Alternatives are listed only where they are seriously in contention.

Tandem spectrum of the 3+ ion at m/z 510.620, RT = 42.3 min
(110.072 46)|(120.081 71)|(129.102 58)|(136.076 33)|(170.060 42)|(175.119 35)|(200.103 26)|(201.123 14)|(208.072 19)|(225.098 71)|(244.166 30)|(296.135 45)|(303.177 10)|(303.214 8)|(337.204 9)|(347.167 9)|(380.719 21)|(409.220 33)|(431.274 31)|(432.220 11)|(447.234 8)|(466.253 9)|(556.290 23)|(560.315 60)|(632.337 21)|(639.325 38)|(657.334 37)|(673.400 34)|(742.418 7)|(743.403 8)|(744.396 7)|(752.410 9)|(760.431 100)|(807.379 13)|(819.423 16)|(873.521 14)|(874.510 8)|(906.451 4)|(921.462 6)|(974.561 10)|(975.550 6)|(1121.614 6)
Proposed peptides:
1. SHAIFTISIEQRK, very strong
PTMs: none; Chemical formula: C68H112N20O20; Monoisotopic mass: 1528.8362 Da; Share of listed intensity explained: 70%; Backbone bonds with an ion: 10 of 12; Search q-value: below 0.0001; From protein: Chromosome-associated kinesin KIF4 (Kif4, P33174); Position in protein: 213-225; Neutral mass: 1528.838 Da
Fragment matches: y2 +RK 303.214, y3 +Q 431.274, y4 +E 560.315, y5 +I 673.400, y5++ 337.204, y6 +S 760.431, y6++ 380.719, y7 +I 873.521, y8 +T 974.561, b2 +SH 225.098, b3 +A 296.135, b4 +I 409.220, b5 +F 556.290, b6 +T 657.334, y1-H2O 129.102, y6-H2O 742.418, y6-NH3 743.403, b6-H2O 639.325, b7-H2O 752.410, int(IS) 201.123, imm H 110.072, imm F 120.081

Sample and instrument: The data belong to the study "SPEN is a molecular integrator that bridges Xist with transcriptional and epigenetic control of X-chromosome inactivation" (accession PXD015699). Species sampled: Mus musculus. Sample conditions: material: nuclear extract; extract: GFP-trap immunoprecipitate. The digesting enzyme was trypsin. The instrument in this experiment was Q Exactive HF-X; ions were fragmented by HCD.